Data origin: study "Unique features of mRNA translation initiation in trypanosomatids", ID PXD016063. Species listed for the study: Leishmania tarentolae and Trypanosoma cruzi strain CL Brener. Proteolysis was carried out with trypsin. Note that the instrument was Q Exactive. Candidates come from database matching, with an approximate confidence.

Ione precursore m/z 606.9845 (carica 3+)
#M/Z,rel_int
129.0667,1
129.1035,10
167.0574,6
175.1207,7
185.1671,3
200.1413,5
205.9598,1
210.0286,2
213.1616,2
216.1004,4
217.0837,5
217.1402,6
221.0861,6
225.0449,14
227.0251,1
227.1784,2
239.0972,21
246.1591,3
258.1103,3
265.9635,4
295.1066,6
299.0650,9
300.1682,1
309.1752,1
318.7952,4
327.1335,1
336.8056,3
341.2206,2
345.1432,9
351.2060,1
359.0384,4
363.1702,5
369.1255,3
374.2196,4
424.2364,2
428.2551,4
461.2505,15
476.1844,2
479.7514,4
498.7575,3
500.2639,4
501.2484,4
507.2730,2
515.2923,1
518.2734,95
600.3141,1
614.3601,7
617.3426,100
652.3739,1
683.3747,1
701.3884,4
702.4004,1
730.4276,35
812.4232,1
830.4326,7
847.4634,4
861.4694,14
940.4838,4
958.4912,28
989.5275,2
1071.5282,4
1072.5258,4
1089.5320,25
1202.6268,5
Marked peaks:
175.12  y1 +R
246.16  y2 +A
374.22  y3 +Q
461.25  y4 +S
518.27  y5 +G
617.34  y6 +V
309.18  y6++
730.43  y7 +I
861.47  y8 +M
989.53  y9 +Q
200.14  b2 +AK
428.26  b4 +ID
515.29  b5 +S
614.36  b6 +V
701.39  b7 +S
830.43  b8 +E
958.49  b9 +Q
479.75  b9++
1089.53  b10 +M
1202.63  b11 +I
500.26  y5-H2O
501.25  y5-NH3
600.31  y6-NH3
300.17  y6-H2O++
683.37  b7-H2O
812.42  b8-H2O
940.48  b9-H2O
1071.53  b10-H2O
185.17  internal IV-CO
213.16  internal IV
216.10  internal SQ
217.08  internal SE
258.11  internal EQ
327.13  internal SEQ-H2O
345.14  internal SEQ
476.18  internal SEQM
1072.53  b10-H2O iso1
Likeliest peptide: AKIDSVSEQMIVGSQAR
Conf.: 98%
Other possibilities: none found
Elemental formula: C75H131N23O27S
Calculated mass: 1817.9305 Da
Precursor error: +0.6 ppm
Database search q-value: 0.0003
Source protein: Eukaryotic translation initiation factor 3 subunit E (Tc00.1047053509205.30, Q4D7F2)
Residues: 375-391
Organism: Trypanosoma cruzi
Measured neutral mass: 1817.932 Da